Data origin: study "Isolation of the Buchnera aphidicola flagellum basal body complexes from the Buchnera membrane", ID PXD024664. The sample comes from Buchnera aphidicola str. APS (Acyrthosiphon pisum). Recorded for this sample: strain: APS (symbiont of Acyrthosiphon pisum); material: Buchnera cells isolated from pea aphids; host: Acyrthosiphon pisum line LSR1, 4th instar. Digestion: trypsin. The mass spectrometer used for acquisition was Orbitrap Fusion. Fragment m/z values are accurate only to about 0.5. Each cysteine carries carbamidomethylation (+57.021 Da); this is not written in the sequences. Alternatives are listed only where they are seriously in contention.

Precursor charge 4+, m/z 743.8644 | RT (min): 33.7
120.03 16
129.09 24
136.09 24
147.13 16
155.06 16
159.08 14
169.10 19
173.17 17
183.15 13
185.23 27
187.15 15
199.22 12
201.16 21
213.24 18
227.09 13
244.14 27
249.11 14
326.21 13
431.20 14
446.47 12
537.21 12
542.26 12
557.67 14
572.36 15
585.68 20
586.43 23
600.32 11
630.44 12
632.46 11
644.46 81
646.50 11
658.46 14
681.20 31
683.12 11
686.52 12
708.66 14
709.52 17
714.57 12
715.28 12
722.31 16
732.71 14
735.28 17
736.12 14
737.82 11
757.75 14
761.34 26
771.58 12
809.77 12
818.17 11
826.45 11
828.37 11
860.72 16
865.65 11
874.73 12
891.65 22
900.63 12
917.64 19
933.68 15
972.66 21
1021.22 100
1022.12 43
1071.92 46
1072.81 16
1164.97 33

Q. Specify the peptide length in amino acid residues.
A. Peptide length = 26 residues.

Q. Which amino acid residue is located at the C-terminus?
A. Residue: lysine (K).

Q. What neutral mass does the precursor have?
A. Neutral mass: 2971.428 Da; formula: (m/z − 1.00728) × 4.

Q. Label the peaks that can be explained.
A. {"y1 +K": 147.13, "y3 +HF": 431.20, "y5 +YQ": 722.31, "y13²⁺": 809.77, "y15²⁺ +YY": 972.66, "y16²⁺ +P": 1021.22, "y16³⁺": 681.20, "y17²⁺ +T": 1071.92, "y19²⁺ +SV": 1164.97, "b3 +SGV": 244.14, "b14²⁺": 735.28, "y1-H2O": 129.09, "y4-NH3": 542.26, "Imm-F": 120.03, "Imm-Y": 136.09}

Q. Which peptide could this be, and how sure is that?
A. SGVAGCLSVTPYYNRPTQEGLYQHFK
Confidence: 0.99

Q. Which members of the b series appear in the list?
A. b3 and b14.

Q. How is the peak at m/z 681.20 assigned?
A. That peak, m/z 681.20, is y16³⁺: the last 16 residues (PYYNRPTQEGLYQHFK), charge 3+.

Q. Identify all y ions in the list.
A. y1, y3, y5, y13, y15, y16, y17 and y19.

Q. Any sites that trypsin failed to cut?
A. No.